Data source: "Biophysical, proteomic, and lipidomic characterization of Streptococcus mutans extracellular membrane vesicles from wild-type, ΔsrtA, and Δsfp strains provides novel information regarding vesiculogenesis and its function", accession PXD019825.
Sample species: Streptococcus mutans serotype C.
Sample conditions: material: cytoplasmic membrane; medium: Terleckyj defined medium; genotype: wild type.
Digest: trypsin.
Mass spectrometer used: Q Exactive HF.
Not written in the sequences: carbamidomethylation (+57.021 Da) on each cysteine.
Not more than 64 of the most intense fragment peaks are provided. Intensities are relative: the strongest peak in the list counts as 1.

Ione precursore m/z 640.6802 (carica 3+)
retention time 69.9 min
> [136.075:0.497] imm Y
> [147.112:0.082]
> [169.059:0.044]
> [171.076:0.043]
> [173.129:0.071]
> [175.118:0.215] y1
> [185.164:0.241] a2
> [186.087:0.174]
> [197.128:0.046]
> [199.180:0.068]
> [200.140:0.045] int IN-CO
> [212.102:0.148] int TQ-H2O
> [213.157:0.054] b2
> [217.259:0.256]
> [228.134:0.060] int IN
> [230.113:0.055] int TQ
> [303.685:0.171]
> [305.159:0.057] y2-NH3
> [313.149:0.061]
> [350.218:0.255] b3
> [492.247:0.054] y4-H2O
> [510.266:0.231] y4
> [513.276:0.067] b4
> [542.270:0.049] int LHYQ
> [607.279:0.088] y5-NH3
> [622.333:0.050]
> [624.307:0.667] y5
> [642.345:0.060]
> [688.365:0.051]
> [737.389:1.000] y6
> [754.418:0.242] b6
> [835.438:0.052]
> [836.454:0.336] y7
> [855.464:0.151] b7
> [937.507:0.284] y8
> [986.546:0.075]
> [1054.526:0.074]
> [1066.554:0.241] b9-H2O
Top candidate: VLHYQITQTVINTSFR
Certainty: very strong, 99%
Next best: none found
Formula: C87H138N24O25; Calculated mass: 1919.0265 Da; Intensity explained: 79%; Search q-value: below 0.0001; Source protein: Ribonuclease R (rnr, A0AAX1K3B3); Organism: Streptococcus mutans